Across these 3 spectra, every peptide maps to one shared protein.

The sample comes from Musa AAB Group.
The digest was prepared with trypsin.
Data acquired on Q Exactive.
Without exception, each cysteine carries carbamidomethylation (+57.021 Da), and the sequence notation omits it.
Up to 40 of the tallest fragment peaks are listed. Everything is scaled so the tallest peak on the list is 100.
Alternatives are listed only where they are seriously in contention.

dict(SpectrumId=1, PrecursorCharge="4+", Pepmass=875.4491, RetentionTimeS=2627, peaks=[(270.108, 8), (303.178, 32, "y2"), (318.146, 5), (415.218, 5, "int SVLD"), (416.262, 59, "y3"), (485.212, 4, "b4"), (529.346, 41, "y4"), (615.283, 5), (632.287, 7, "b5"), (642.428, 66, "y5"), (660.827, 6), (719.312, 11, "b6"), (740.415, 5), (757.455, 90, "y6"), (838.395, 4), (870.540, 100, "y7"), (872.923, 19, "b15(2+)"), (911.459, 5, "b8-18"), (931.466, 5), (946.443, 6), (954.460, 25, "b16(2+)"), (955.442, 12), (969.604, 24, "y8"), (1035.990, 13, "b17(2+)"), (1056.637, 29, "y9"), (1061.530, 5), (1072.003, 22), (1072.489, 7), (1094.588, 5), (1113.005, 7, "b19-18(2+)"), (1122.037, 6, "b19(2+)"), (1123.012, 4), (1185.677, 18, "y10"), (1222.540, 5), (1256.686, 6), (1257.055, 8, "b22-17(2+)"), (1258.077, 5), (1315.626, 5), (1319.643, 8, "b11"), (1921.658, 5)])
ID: YSPHFSPLKFDPEQAYYATAESVLDLLIQR, 0.99

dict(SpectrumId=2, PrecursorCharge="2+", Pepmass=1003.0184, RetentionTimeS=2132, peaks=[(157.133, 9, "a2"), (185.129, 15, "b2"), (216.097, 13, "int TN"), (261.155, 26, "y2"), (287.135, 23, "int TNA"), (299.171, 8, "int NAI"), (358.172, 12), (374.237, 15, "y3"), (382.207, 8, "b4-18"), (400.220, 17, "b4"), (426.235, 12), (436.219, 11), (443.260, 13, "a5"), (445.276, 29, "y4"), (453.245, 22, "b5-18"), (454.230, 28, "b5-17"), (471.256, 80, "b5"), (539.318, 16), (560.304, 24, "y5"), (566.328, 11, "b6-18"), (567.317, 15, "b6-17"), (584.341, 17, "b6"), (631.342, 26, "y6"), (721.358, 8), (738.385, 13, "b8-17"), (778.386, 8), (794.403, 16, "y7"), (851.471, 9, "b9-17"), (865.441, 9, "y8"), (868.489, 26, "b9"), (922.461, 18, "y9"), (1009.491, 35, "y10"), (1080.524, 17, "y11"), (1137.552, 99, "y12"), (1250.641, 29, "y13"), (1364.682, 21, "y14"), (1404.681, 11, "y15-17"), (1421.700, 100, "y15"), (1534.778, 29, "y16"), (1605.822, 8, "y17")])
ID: ALTNAIGNLGASGAYADALNK, 0.99

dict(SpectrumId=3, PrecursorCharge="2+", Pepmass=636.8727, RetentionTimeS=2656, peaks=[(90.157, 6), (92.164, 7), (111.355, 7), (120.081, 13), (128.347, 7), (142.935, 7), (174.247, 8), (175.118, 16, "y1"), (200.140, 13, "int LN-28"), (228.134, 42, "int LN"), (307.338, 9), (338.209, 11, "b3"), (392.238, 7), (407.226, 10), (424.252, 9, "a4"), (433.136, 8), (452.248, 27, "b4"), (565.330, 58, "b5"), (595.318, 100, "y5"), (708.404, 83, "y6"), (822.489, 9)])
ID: [-17.0265]-QLLNILGTVYR, 0.90

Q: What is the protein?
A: Alpha-1,4 glucan phosphorylase (GSMUA_181950.1, A0A804JP58, Musa acuminata).

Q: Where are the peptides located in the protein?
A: YSPHFSPLKFDPEQAYYATAESVLDLLIQR (36-65), ALTNAIGNLGASGAYADALNK (93-113), QLLNILGTVYR (577-587).

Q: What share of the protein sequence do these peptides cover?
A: 62 out of 838 residues (7%).